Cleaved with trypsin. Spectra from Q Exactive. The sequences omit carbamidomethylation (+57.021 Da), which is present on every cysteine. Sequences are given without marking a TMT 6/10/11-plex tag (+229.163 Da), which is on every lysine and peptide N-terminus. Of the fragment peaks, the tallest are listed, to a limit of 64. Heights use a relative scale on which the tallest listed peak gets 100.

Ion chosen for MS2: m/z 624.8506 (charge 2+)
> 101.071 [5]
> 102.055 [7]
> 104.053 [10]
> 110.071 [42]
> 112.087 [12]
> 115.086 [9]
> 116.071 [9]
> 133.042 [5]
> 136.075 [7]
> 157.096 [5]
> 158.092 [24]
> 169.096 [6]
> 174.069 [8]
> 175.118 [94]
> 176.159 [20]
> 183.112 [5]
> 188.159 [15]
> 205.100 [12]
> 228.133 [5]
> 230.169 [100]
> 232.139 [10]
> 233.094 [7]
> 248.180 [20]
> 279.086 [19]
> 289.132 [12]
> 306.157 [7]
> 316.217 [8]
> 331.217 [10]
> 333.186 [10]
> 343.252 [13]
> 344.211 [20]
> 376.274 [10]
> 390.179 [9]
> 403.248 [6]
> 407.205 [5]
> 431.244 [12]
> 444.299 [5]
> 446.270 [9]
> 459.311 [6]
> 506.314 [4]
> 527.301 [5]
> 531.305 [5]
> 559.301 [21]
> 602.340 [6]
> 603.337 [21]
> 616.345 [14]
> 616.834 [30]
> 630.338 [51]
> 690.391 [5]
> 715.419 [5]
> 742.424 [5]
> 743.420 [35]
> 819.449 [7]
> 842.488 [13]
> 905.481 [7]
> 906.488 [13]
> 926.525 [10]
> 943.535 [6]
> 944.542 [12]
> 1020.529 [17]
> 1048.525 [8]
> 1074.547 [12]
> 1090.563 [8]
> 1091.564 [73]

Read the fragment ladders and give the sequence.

The precursor appears at m/z 624.8506 with charge 2+; its neutral mass is 1247.687 Da.

y ions read from the C-terminal end; the starting point is water plus a proton (19.018):
y1 175.118: +156.100 = R
y2 306.157: +131.039 = M
y3 407.205: +101.048 = T
y(n) 690.391: +283.186 = a stretch that the mass alone does not identify
y(n) 905.481: +215.090 = possibly N + T, or Q + S (order not shown)
Subtract the last y ion from the whole peptide (MH+): 343.21 = N with the terminal +229.16

b series, N-terminal residue first, counted from a proton (1.007):
b1 344.211: +343.204 = N with the terminal +229.16
b2 431.244: +87.033 = S
b3 559.301: +128.057 = Q
b4 630.338: +71.037 = A
b5 743.420: +113.082 = L/I
b6 842.488: +99.068 = V
b7 943.535: +101.047 = T
Last b ion to MH+ minus water: 287.15 = possibly M + R (order not shown)

Peptide match NSQALVTMR; calc. mass 1247.686 Da. Note that the steps do not separate L from I.

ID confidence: firm, 99%
Ions assigned: 101.071 imm. Q; 104.053 imm. M; 112.087 imm. R-NH3; 158.092 y1-NH3; 175.118 y1; 230.169 intact tag; 289.132 y2-NH3; 306.157 y2; 316.217 a1; 344.211 b1; 390.179 y3-NH3; 403.248 a2; 407.205 y3; 431.244 b2; 531.305 a3; 559.301 b3; 602.340 a4; 630.338 b4; 690.391 y6; 743.420 b5; 842.488 b6; 905.481 y8; 943.535 b7